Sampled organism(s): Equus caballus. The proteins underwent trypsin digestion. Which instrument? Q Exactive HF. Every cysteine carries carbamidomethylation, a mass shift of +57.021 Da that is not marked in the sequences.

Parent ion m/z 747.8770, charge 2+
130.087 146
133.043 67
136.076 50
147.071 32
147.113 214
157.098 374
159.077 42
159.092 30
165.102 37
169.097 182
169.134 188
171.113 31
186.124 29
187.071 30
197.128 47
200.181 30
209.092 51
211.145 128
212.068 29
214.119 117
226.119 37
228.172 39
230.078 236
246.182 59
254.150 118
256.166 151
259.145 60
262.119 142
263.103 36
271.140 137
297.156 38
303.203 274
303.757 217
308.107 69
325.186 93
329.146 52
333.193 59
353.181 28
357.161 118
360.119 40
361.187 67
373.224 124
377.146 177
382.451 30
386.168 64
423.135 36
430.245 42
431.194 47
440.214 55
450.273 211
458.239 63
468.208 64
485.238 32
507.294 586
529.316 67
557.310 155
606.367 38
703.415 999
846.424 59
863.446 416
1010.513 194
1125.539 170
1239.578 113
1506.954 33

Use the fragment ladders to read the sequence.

Precursor m/z = 747.8770, charge = 2+, neutral mass = 1493.739 Da.

y ladder as read from the C-terminus, with water plus a proton (19.018) as the base:
y1 147.113: +128.095 = K
y2 246.182: +99.069 = V
y3 303.203: +57.021 = G
y4 450.273: +147.070 = F
y5 507.294: +57.021 = G
y6 606.367: +99.073 = V
y7 703.415: +97.048 = P
y8 863.446: +160.031 = C(+57.02)
y9 1010.513: +147.067 = F
y10 1125.539: +115.026 = D
y11 1239.578: +114.039 = N
Remaining mass between the last y ion and MH+: 255.17 = a mass that would fit R + V

Here is the b series, read from the N-terminus and starting from a proton (1.007):
b(n) 157.098: +156.091 = a mass that would fit R, or G + V
b(n) 256.166: +99.068 = V
b(n) 485.238: +229.072 = a mass that would fit D + N

The steps fix [156.091 Da]VNDFCPVGFGVK, where a mass stands for residues that they leave open.

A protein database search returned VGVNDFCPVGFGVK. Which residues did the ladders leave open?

Gap 156.091 -> VG (156.090)
The whole peptide comes to 1493.734 Da, against 1493.739 measured.

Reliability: 0.99
Interpreted peaks:
  130.087 y1-NH3+
  133.043 immonium C(cam)
  147.113 y1+
  157.098 b2+
  169.134 int PV-CO
  186.124 int VN-CO
  197.128 int PV
  214.119 int VN
  228.172 a3+
  230.078 int ND
  246.182 y2+
  254.150 int PVG
  256.166 b3+
  262.119 int GFG
  263.103 int DF
  271.140 int GVN
  303.203 y3+
  308.107 int FC
  329.146 int VND
  353.181 b4-NH3+
  357.161 int CPV
  361.187 int VGFG
  377.146 int NDF
  386.168 int GVND
  423.135 int DFC
  450.273 y4+
  458.239 int PVGFG
  468.208 b5-NH3+
  485.238 b5+
  507.294 y5+
  557.310 int PVGFGV
  606.367 y6+
  703.415 y7+
  846.424 y8-NH3+
  863.446 y8+
  1010.513 y9+
  1125.539 y10+
  1239.578 y11+